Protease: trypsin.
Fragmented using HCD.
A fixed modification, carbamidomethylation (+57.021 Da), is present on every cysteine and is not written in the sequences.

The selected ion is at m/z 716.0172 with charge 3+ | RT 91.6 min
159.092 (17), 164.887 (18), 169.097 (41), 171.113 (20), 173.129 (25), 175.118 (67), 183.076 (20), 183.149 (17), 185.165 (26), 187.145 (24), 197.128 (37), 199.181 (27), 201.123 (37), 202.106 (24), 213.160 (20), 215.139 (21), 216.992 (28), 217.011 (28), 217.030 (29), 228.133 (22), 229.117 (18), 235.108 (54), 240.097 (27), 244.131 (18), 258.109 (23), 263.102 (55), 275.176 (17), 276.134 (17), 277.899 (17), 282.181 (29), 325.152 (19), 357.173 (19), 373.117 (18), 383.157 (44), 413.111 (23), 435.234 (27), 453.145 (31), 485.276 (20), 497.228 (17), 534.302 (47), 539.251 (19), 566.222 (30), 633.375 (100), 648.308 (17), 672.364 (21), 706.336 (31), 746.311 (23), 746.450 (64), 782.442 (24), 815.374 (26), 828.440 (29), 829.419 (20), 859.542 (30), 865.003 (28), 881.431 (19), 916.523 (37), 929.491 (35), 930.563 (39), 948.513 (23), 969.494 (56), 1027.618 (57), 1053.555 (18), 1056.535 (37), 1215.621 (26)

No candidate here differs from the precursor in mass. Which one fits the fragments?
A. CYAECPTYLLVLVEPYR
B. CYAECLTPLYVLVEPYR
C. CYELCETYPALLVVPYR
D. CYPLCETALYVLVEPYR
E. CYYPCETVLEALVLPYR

CYELCETYPALLVVPYR (C).

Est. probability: 99%
Ions assigned:
175.118: y1
282.181: int(PAL)
435.234: y3
453.145: b3
534.302: y4
566.222: b4
633.375: y5
746.450: y6
859.542: y7
930.563: y8
1027.618: y9